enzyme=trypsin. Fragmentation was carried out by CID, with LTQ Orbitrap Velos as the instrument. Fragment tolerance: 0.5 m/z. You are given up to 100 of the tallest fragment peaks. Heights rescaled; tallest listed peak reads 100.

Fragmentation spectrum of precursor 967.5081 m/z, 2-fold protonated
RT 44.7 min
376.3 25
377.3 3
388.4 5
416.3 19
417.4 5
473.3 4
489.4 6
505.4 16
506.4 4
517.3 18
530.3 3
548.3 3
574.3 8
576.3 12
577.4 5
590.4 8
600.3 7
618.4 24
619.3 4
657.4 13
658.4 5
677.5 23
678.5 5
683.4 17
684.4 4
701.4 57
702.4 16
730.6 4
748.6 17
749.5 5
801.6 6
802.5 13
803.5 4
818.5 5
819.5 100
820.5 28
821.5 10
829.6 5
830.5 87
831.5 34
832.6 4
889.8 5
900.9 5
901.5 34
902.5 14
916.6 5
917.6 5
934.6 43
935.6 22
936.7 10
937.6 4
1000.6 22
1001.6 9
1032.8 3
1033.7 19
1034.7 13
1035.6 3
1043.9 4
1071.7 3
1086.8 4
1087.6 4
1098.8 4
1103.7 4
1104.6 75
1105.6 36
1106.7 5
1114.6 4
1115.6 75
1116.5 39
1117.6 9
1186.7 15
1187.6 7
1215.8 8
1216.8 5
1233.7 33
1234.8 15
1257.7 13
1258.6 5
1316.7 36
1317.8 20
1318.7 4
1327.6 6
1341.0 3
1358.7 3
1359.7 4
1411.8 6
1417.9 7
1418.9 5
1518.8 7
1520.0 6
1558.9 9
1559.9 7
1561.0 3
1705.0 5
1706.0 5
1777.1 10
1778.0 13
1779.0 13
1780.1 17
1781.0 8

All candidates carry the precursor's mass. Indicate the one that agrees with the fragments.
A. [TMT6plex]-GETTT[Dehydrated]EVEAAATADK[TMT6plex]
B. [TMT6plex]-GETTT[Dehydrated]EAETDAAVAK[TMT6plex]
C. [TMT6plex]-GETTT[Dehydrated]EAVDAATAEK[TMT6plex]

Answer: C
Counting the matched b and y ions gives 13 for A, 17 for B and 26 for C.

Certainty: good, 85%
Marked peaks: 376.3 y1, 377.3 y1 isotope, 388.4 a2, 416.3 b2, 417.4 b2 isotope, 489.4 a3, 505.4 y2, 506.4 y2 isotope, 517.3 b3, 576.3 y3, 577.4 y3 isotope, 590.4 a4, 600.3 b4-H2O, 618.4 b4, 619.3 b4 isotope, 677.5 y4, 678.5 y4 isotope, 683.4 b5-H2O, 701.4 b5, 702.4 b5 isotope, 730.6 y5-H2O, 748.6 y5, 749.5 y5 isotope, 801.6 y6-H2O, 802.5 a6 or y6-NH3, 819.5 y6, 820.5 y6 isotope, 830.5 b6, 831.5 b6 isotope, 901.5 b7, 902.5 b7 isotope, 916.6 y7-H2O, 934.6 y7, 935.6 y7 isotope, 1000.6 b8, 1001.6 b8 isotope, 1033.7 y8, 1034.7 y8 isotope, 1104.6 y9, 1105.6 y9 isotope, 1115.6 b9, 1116.5 b9 isotope, 1186.7 b10, 1187.6 b10 isotope, 1215.8 y10-H2O, 1233.7 y10, 1234.8 y10 isotope, 1257.7 b11, 1258.6 b11 isotope, 1316.7 y11, 1317.8 y11 isotope, 1358.7 b12, 1411.8 b13-H2O, 1417.9 y12, 1418.9 y12 isotope, 1518.8 y13, 1520.0 y13 isotope, 1558.9 b14, 1559.9 b14 isotope